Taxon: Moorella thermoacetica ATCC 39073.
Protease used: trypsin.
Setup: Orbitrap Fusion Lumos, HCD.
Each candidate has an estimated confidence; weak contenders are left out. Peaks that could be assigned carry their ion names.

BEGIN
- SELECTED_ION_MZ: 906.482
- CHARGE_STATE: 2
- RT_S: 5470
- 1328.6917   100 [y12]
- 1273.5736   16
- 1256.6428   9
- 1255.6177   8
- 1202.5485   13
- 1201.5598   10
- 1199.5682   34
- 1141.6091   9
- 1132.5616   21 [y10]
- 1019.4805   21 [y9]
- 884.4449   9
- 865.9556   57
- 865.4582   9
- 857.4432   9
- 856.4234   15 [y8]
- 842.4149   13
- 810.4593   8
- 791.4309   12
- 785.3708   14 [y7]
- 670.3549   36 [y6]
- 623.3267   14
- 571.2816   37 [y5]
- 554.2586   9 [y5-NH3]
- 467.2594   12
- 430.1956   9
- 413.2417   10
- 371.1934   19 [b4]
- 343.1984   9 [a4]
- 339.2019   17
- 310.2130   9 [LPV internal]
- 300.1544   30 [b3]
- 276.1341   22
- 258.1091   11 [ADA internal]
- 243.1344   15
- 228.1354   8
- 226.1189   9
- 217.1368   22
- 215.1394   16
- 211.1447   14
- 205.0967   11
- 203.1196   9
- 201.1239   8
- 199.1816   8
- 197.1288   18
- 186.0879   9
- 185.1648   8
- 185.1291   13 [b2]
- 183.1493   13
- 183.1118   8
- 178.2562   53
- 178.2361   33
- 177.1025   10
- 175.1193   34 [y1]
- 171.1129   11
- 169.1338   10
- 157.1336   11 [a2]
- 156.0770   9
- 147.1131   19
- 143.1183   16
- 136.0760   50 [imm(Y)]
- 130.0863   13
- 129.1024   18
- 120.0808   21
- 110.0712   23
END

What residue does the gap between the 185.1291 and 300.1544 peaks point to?
Spacing 115.0253 -> aspartate (D), residue mass 115.0269.

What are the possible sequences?
LADALPVLYADVPPSDR [99%]